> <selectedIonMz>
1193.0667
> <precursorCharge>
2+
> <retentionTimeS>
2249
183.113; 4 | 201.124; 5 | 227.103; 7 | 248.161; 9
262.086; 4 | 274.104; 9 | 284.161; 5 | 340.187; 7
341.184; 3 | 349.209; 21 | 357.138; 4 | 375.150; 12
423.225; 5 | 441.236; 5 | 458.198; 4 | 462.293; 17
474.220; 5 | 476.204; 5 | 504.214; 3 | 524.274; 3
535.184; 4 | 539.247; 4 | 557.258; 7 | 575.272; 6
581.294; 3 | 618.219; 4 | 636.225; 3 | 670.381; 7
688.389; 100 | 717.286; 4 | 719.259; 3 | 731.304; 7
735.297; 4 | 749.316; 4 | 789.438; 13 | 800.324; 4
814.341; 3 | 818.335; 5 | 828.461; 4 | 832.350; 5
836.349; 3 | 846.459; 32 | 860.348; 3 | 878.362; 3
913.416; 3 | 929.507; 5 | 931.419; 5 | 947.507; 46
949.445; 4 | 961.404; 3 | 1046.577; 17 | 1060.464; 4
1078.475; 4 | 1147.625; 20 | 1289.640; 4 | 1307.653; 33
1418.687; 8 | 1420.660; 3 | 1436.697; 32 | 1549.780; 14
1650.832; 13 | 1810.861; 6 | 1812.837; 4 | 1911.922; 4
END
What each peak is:
248.16,y2
349.21,y3
462.29,y4
688.39,y6
789.44,y7
846.46,y8
947.51,y9
1046.58,y10
1147.63,y11
1307.65,y12
1436.70,y13
1549.78,y14
1650.83,y15
1810.86,y16
1911.92,y17
201.12,b2
474.22,b5
575.27,b6
735.30,b7
836.35,b8
1078.48,b10
670.38,y6-H2O
1289.64,y12-H2O
1418.69,y13-H2O
183.11,b2-H2O
284.16,b3-H2O
341.18,b4-H2O
557.26,b6-H2O
717.29,b7-H2O
818.34,b8-H2O
931.42,b9-H2O
1060.46,b10-H2O
227.10,internal PE
262.09,internal TC[Carbamidomethyl]
274.10,internal TGD
340.19,internal PEL
375.15,internal TTGD
441.24,internal TPEL
504.21,internal C[Carbamidomethyl]TLE
Potential peptides:
1) VTTGDTC[Carbamidomethyl]TLEC[Carbamidomethyl]TVTGTPELTTK 0.99
Elemental formula: C97H165N25O40S2
Error: +4.2 ppm
Bonds covered: 16 of 21
Source protein: Titin (A0A480SN35)
Position in protein: 3064-3085
Species: Sus scrofa
Order not shown by the fragments: V1-T2, T3-D5, P17-E18, T21-K22

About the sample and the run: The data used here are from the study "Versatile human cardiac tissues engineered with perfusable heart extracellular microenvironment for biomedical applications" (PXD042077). Species of origin: Sus scrofa domesticus. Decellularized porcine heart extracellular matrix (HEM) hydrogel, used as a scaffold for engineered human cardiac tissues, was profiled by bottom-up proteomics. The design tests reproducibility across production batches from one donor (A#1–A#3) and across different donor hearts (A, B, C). Digestion: trypsin. Acquired on Q Exactive HF with HCD.